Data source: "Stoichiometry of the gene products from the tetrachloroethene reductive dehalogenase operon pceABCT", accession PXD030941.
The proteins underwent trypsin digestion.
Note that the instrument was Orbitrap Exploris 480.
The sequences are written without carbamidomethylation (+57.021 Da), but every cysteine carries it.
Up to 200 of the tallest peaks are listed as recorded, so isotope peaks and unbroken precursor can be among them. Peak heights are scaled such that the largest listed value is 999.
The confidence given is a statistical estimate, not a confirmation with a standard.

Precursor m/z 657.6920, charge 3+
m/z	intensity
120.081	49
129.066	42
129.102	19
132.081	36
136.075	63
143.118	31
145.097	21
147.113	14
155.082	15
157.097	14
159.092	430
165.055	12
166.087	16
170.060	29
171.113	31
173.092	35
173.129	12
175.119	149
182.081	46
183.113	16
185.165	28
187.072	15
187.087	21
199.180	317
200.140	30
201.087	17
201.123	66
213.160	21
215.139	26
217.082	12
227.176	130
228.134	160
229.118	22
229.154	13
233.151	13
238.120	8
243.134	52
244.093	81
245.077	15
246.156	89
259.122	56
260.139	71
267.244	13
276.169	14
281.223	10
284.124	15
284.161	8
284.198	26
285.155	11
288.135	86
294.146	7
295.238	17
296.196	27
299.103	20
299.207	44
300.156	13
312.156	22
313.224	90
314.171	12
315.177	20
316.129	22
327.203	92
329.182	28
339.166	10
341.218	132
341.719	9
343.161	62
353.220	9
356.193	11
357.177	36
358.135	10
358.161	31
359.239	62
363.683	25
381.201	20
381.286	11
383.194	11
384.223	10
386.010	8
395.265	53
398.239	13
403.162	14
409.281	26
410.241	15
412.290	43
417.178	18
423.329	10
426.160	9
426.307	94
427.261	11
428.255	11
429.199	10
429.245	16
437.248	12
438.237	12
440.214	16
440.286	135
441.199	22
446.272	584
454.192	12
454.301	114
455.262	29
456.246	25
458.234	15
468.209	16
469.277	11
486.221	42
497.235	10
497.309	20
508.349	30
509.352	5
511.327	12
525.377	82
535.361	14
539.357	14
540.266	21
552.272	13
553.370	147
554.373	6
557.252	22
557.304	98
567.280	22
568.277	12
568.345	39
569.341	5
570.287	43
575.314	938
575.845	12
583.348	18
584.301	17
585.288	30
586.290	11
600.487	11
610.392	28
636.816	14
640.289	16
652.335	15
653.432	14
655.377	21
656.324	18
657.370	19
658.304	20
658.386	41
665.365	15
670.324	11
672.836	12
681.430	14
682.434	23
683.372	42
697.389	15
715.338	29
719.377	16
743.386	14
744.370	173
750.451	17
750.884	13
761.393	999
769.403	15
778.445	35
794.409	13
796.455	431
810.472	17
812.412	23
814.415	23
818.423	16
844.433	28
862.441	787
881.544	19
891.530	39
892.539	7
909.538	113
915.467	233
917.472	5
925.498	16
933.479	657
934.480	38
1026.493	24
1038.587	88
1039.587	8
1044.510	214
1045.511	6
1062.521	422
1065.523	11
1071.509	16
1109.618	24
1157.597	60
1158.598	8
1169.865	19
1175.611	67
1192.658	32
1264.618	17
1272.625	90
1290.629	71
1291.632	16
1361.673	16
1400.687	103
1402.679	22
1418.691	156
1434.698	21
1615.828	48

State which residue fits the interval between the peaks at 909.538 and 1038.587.
gap=129.049; residue=glutamate (E); residue mass=129.043

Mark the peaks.
129.07 → GA internal
129.10 → VG-CO internal
143.12 → LG-CO internal
145.10 → AT-CO internal
155.08 → AT-H2O internal
157.10 → VG internal
159.09 → Imm-W
171.11 → LG internal
173.09 → AT internal
173.13 → SI-CO internal
175.12 → y1
183.11 → SI-H2O internal
185.17 → LV-CO internal
187.07 → AD internal
199.18 → a2
201.09 → EA internal
201.12 → SI internal
213.16 → LV internal
215.14 → LE-CO internal
217.08 → ES internal
227.18 → b2
228.13 → LGG internal
229.12 → DL internal
243.13 → LE internal
244.09 → GAD internal
246.16 → y2
260.14 → TW-CO internal
284.20 → b3
288.14 → TW internal
300.16 → ADL internal
313.22 → a4
314.17 → LEA internal
316.13 → WE internal
327.20 → GGLV internal
341.22 → b4
343.16 → VGAD internal
357.18 → GADL internal
358.16 → DLE internal
359.24 → y3
381.20 → y6^2
403.16 → WES internal
417.18 → TWE internal
426.31 → a5
429.20 → ADLE internal
429.25 → y4-NH3
446.27 → y4
454.30 → b5
458.23 → y8-H2O^2
525.38 → a6
535.36 → b6-H2O
553.37 → b6
554.37 → b6 13C
557.30 → y5-H2O
575.31 → y5
610.39 → b7
636.82 → y11-H2O^2
653.43 → a8
681.43 → b8
743.39 → y6-H2O
744.37 → y6-NH3
761.39 → y6
778.45 → b9-H2O
796.46 → b9
844.43 → y16^2
862.44 → y7
881.54 → a10
891.53 → b10-H2O
892.54 → b10-H2O 13C
909.54 → b10
915.47 → y8-H2O
933.48 → y8
934.48 → y8 13C
1038.59 → b11
1039.59 → b11 13C
1044.51 → y9-H2O
1045.51 → y9-H2O 13C
1062.52 → y9
1109.62 → b12
1157.60 → y10-H2O
1158.60 → y10-H2O 13C
1175.61 → y10
1192.66 → b13-H2O
1272.63 → y11-H2O
1290.63 → y11
1291.63 → y11 13C
1361.67 → y12
1400.69 → y13-H2O
1418.69 → y13

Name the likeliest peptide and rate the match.
LLGGLVGADLEATWESIAR
Confidence in the match: 0.99

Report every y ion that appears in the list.
y1, y2, y3, y4, y5, y6, y7, y8, y9, y10, y11, y12, y13 and y16.

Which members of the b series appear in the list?
b2, b3, b4, b5, b6, b7, b8, b9, b10, b11 and b12.